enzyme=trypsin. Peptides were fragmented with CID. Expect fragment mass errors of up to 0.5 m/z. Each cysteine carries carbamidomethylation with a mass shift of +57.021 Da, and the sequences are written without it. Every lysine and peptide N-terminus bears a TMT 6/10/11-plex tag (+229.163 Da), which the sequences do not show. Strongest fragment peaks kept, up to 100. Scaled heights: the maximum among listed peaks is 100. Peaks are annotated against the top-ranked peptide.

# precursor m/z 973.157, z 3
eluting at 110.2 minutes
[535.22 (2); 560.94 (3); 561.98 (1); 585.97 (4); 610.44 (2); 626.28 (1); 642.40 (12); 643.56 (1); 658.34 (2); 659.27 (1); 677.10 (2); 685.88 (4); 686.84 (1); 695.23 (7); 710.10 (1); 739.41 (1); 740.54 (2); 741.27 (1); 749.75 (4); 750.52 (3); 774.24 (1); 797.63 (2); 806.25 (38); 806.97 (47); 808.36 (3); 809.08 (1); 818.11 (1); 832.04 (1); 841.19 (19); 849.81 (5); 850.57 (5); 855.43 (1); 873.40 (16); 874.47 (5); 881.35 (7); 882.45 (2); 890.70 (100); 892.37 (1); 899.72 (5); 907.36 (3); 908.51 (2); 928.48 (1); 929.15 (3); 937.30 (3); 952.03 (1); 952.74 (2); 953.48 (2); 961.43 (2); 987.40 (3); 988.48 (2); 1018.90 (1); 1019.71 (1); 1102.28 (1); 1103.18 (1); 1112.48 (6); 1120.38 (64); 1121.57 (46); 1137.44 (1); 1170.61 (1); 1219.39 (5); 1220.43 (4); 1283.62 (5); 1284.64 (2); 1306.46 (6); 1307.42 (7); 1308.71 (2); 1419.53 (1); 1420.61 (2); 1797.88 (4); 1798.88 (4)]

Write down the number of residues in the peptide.
Its length is 25 residues.

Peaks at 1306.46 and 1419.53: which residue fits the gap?
Gap 113.07: leucine or isoleucine (L/I), residue mass 113.08.

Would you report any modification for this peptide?
No modification to report.

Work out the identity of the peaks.
  695.23 y_6
  881.35 y_7
  1120.38 y_10
  1219.39 y_11
  1306.46 y_12
  1419.53 y_13
  873.40 b_6
  1283.62 b_10
  642.40 b_10^2+
  749.75 b_12^2+
  806.25 b_13^2+
  849.81 b_14^2+
  1797.88 b_15
  1112.48 b_19^2+
  841.19 b_14-H2O^2+
  890.70 b_15-H2O^2+
  882.45 y_7 isotope
  1121.57 y_10 isotope
  1220.43 y_11 isotope
  1284.64 b_10 isotope
  1798.88 b_15 isotope

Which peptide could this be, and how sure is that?
VDTLSQPEALSQISVPAAWCTSGRD (99%)

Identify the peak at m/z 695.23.
The peak at m/z 695.23 is y_6: the last 6 residues (CTSGRD), charge 1+.

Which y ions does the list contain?
y6, y7, y10, y11, y12 and y13.

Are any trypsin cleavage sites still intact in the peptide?
The count is 1, after R24.